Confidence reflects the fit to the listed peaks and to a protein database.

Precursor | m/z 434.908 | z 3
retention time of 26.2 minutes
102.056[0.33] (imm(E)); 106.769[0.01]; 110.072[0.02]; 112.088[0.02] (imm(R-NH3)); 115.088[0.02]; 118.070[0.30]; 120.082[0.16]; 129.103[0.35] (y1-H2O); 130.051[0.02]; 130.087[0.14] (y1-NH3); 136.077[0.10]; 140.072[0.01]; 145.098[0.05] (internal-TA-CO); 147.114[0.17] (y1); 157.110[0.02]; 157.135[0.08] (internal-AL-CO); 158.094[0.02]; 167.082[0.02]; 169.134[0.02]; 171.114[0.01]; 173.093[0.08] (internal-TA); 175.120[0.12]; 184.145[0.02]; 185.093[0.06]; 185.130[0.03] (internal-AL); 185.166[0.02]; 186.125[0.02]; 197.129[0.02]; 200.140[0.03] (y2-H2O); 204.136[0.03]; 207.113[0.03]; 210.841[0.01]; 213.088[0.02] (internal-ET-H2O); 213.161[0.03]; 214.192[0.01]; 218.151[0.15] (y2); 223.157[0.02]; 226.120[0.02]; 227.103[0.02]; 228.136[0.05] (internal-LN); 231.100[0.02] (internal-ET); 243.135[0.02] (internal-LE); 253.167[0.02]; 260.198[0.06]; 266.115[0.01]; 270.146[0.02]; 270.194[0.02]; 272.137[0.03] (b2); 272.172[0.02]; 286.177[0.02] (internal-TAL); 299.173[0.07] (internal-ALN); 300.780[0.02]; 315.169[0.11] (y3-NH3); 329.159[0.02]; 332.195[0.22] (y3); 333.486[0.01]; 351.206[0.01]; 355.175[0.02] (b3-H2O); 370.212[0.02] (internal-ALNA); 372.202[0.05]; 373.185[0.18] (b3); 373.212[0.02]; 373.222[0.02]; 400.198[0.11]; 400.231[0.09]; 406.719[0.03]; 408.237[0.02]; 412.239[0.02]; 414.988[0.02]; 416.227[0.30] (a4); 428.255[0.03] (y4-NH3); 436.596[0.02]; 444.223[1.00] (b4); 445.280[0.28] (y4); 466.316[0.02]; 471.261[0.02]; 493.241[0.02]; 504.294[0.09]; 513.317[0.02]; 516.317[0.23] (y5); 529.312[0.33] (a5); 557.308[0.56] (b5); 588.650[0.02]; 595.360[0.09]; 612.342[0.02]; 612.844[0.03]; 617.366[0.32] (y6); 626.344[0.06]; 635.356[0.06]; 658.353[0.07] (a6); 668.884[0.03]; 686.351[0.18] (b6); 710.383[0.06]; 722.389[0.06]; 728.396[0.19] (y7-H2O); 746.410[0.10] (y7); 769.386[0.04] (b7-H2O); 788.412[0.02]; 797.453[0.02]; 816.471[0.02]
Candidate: RDTALETALNAK
Certainty: 99%
Modified residues: none
Chemical formula: C54H95N17O20
Calculated monoisotopic mass: 1301.6939 Da
Matched intensity: 71%
Backbone bonds with an ion: 10 of 11
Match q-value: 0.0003
Source protein: SWI/SNF-related matrix-associated actin-dependent regulator of chromatin subfamily A member 4 (SMARCA4, P51532)
Position in protein: 426-437
Observed mass: 1301.702 Da
Order not shown by the fragments: R1-D2

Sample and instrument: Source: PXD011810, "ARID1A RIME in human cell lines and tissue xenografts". The biological material was derived from Homo sapiens. Conditions of this sample: treatment: BRG1 immunoprecipitation; extract: chromatin-bound proteins (RIME); method: Q Exactive HF, data-dependent MS2, label-free. The digest was prepared with trypsin. Note that fragmentation was by HCD.